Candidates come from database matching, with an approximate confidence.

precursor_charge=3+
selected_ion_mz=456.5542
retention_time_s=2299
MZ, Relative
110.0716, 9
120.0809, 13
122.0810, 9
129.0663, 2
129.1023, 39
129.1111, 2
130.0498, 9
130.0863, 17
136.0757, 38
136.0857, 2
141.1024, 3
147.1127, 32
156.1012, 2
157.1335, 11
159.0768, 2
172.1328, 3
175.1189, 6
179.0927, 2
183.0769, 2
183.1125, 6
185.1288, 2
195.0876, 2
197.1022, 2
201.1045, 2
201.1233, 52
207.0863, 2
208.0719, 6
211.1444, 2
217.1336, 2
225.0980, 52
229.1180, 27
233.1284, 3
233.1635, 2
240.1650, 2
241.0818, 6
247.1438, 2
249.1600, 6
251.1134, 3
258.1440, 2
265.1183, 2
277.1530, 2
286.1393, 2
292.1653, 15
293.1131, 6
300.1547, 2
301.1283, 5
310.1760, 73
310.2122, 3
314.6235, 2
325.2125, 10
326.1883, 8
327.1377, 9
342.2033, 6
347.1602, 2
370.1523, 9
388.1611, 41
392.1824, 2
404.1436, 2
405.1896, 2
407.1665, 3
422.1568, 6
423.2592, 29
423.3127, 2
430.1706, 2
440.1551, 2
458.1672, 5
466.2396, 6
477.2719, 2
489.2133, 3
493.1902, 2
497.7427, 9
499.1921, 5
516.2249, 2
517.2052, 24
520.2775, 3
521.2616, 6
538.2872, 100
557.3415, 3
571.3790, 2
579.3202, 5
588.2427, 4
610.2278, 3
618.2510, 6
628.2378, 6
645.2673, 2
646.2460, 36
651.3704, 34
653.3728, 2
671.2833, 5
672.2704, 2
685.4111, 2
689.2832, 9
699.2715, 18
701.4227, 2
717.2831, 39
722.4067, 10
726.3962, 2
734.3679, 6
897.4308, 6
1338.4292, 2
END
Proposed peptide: SHYQ[Deamidated]EAIDIYK
Chance of being right: 99%
Mods: deamidation on Q4
Calculated mass: 1366.6405 Da
Bond coverage: 9 of 10
Source protein: Intraflagellar transport protein 56 (IFT56, A0AVF1)
Protein positions: 165-175
Species: Homo sapiens
Precursor neutral mass: 1366.641 Da
Residues the ladder does not order: S1-H2
Ions assigned: 110.0716 [immonium H]; 129.1023 [y1-H2O]; 130.0863 [y1-NH3]; 136.0757 [immonium Y]; 147.1127 [y1]; 157.1335 [int(AI-CO)]; 185.1288 [int(AI)]; 197.1022 [a2]; 201.1233 [int(ID-CO)]; 207.0863 [b2-H2O]; 225.0980 [b2]; 229.1180 [int(ID)]; 249.1600 [int(IY-CO)]; 265.1183 [int(YQ[Deamidated]-CO)]; 277.1530 [int(IY)]; 292.1653 [y2-H2O]; 293.1131 [int(YQ[Deamidated])]; 300.1547 [int(AID)]; 301.1283 [int(HY)]; 310.1760 [y2]; 314.6235 [b5-H2O 2+]; 326.1883 [y5 2+]; 342.2033 [int(IDI)]; 370.1523 [b3-H2O]; 388.1611 [b3]; 392.1824 [int(DIY)]; 404.1436 [int(YQ[Deamidated]E-H2O)]; 422.1568 [int(YQ[Deamidated]E)]; 423.2592 [y3]; 430.1706 [int(HYQ[Deamidated])]; 493.1902 [int(YQ[Deamidated]EA)]; 499.1921 [b4-H2O]; 517.2052 [b4]; 520.2775 [y4-H2O]; 521.2616 [y4-NH3]; 538.2872 [y4]; 618.2510 [a5]; 628.2378 [b5-H2O]; 646.2460 [b5]; 651.3704 [y5]; 689.2832 [a6]; 699.2715 [b6-H2O]; 717.2831 [b6]; 722.4067 [y6]

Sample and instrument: The sample was obtained from Homo sapiens. Proteolysis: trypsin. The technique used to fragment the peptides was HCD.